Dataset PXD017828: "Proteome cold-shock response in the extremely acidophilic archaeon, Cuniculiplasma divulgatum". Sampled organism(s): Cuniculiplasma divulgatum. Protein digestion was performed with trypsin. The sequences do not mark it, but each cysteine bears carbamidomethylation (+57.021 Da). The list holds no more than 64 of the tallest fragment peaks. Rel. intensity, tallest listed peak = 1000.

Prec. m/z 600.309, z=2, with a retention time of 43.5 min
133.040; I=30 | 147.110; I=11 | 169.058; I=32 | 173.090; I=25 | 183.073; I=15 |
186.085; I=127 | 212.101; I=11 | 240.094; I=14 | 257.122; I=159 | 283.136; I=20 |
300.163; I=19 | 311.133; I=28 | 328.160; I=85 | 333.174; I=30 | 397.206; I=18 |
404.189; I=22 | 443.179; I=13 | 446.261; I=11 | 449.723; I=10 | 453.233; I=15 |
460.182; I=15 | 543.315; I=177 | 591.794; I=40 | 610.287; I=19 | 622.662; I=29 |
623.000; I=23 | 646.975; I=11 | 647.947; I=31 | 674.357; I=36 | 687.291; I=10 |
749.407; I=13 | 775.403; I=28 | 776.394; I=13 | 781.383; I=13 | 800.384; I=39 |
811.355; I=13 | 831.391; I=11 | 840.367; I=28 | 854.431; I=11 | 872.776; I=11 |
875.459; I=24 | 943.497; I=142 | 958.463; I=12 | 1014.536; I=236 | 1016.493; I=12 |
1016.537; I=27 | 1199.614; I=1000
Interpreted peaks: {"y1": 147.110, "b2-NH3": 169.058, "b2": 186.085, "b3-NH3": 240.094, "b3": 257.122, "b4-NH3": 311.133, "b4": 328.160, "y3": 333.174, "int. PLGE": 397.206, "y4": 446.261, "y5": 543.315, "precursor-NH3^2": 591.794, "y6": 674.357, "y7": 775.403, "y8-H2O": 854.431, "y9": 943.497, "y10": 1014.536, "precursor": 1199.614}
Hits:
* GQAAPTMPLGEK | 99%
Calculated monoisotopic mass: 1198.6016 Da | Backbone bonds with an ion: 9 of 11 | Precursor neutral mass: 1198.603 Da | Order taken from the database: G1-Q2, G10-E11